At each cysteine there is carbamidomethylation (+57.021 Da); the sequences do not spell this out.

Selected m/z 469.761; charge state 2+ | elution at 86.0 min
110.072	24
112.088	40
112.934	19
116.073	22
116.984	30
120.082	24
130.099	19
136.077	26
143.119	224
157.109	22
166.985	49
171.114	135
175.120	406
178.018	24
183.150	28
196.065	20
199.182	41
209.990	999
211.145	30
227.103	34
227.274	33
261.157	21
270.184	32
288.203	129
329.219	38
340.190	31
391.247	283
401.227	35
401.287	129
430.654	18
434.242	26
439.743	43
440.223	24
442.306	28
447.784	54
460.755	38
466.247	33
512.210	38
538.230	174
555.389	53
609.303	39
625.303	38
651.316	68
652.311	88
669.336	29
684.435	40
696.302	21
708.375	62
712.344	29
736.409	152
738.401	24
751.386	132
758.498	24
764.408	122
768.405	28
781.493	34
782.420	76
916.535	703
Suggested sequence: AVVMDLLR + a sodium ion in place of a proton (+21.982 Da) (site open)
Estimated confidence: 90%
Protein match: Acetyl-CoA carboxylase 1 (ACACA, Q13085)
Position in protein: 985-992
Species: Homo sapiens
Observed mass: 937.507 Da
Peaks accounted for: y1 +R 175.120, y2 +L 288.203, y3 +L 401.287, y5 +MD(na) 669.336, y6 +V 768.405, y7²⁺ +V 434.242, b2 +AV 171.114, b3 +V 270.184, b4 +M 401.227, b5 +D(na) 538.230, b6 +L 651.316, b7 +L 764.408, y1-H2O 157.109, y5-NH3 652.311, y6-NH3 751.386, a2 143.119, a7 736.409, parent-H2O²⁺ 460.755, immonium R-NH3 112.088

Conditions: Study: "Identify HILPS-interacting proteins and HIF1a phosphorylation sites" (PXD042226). Taxon: Homo sapiens. The sample: material: RNA pull-down eluate; treatment: bait: biotinylated antisense HILPS RNA (control). The digest was prepared with trypsin. Acquisition: HCD on Q Exactive.